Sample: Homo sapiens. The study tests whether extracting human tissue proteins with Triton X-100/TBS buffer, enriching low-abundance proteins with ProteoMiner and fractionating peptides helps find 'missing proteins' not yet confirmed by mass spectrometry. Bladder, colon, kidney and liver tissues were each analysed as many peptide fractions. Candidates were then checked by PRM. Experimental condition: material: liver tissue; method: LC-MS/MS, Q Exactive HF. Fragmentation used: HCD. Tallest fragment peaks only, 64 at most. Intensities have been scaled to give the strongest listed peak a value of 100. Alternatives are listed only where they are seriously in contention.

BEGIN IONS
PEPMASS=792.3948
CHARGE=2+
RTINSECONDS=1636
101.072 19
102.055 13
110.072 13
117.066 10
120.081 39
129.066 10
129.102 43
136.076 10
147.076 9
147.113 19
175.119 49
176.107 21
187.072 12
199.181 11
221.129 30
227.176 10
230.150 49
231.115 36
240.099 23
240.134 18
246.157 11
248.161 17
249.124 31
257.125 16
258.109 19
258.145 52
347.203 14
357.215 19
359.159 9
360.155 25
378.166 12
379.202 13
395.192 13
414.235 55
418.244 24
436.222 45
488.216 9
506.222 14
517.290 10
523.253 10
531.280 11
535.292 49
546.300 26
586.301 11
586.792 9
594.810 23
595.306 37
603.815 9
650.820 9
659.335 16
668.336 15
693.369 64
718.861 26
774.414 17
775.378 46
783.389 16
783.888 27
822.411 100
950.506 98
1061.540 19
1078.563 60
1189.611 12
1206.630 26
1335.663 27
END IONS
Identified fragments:
- y1, 175.119
- y2, 246.157
- y3, 347.203
- y4, 418.244
- y5, 546.300
- y6, 693.369
- y7, 822.411
- y8, 950.506
- y9, 1078.563
- y10, 1206.630
- y10++, 603.815
- y11, 1335.663
- y11++, 668.336
- y12++, 718.861
- b2, 249.124
- b3, 378.166
- b4, 506.222
- y9-NH3, 1061.540
- y10-H2O++, 594.810
- y10-NH3++, 595.306
- y11-H2O++, 659.335
- b2-H2O, 231.115
- b3-H2O, 360.155
- b4-H2O, 488.216
- a2, 221.129
- parent-H2O++, 783.389
- parent-NH3++, 783.888
- int KE-CO, 230.150
- int EQ-H2O, 240.099
- int KE-H2O, 240.134
- int QQ, 257.125
- int EQ, 258.109
- int KE, 258.145
- int TEQ, 359.159
- immonium Q, 101.072
- immonium E, 102.055
- immonium F, 120.081
Plausible peptides:
#1 FTEQQKEFQATAR - 99%
Error: +0.7 ppm
From protein: Medium-chain specific acyl-CoA dehydrogenase, mitochondrial (ACADM, P11310)
Protein positions: 41-53
Taxon: Homo sapiens
Measured neutral mass: 1582.775 Da